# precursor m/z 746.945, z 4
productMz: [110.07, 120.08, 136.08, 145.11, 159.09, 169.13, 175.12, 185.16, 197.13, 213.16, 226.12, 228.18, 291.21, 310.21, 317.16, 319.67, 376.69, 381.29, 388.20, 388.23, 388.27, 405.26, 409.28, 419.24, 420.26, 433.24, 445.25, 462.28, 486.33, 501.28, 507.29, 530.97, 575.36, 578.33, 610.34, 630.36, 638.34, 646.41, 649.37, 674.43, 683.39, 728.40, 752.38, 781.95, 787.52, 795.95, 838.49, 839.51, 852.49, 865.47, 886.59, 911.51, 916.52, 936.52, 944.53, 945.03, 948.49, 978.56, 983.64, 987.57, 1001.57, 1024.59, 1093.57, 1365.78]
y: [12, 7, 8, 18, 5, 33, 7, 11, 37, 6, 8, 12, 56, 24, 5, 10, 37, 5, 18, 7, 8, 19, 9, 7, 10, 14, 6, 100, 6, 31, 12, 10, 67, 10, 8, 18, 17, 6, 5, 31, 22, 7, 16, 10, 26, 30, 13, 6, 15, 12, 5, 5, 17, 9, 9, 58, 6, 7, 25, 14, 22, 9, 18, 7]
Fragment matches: 110.07 (Imm-H) | 145.11 (cleaved tag) | 169.13 (int PV-CO) | 185.16 (int VL-CO) | 197.13 (int PV) | 213.16 (int VL) | 226.12 (int PQ) | 291.21 (y1) | 310.21 (int IPV) | 319.67 (b4²⁺) | 376.69 (b5²⁺) | 388.20 (b2) | 388.23 (y2-NH3) | 405.26 (y2) | 409.28 (int PVLV) | 433.24 (b6²⁺) | 445.25 (y3-NH3) | 462.28 (y3) | 501.28 (b3) | 530.97 (b11³⁺) | 575.36 (y4) | 610.34 (a4) | 630.36 (b14³⁺) | 638.34 (b4) | 674.43 (y5) | 683.39 (b9²⁺) | 752.38 (b5) | 787.52 (y6) | 795.95 (b11²⁺) | 852.49 (b12²⁺) | 865.47 (b6) | 886.59 (y7) | 916.52 (b13²⁺) | 936.52 (b14-NH3²⁺) | 945.03 (b14²⁺) | 978.56 (b7) | 983.64 (y8) | 1001.57 (b15²⁺) | 1093.57 (b8) | 1365.78 (b9)
Call: (+144.10)-NELHNLLDK(+144.10)PQLQGIPVLVLGNK(+144.10) 99%
Mods: an iTRAQ 4-plex tag on the N-terminus, an iTRAQ 4-plex tag on K9 and an iTRAQ 4-plex tag on K23; Elemental formula: C127[13C]9H230N35[15N]3O36; Calculated mass: 2983.7548 Da; Share of listed intensity explained: 82%; Bonds covered: 20 of 22; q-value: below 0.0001; Neutral mass: 2983.751 Da

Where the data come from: The sample was prepared from Mus musculus. Conditions of this sample: material: sperm; itraq mix: Cmtm4 knockout and wild type. Proteins were subjected to digestion with trypsin. Spectra were acquired on Q Exactive.